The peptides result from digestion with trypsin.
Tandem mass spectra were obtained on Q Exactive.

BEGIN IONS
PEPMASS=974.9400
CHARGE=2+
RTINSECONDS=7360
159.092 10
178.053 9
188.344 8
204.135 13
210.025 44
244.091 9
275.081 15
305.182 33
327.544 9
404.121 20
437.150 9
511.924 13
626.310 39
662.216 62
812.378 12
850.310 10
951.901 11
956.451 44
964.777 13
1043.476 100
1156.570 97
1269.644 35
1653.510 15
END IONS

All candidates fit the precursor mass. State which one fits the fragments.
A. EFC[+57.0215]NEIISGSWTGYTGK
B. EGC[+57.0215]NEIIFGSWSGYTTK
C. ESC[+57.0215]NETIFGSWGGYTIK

A fits best.

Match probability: 99%
Annotated peaks: 159.09 immonium W | 204.14 y2+ | 244.09 int NE | 275.08 int C[+57.0215]N | 305.18 y3+ | 404.12 int C[+57.0215]NE | 437.15 b3+ | 626.31 y6+ | 662.22 b5-H2O+ | 812.38 y7+ | 956.45 y9+ | 1043.48 y10+ | 1156.57 y11+ | 1269.64 y12+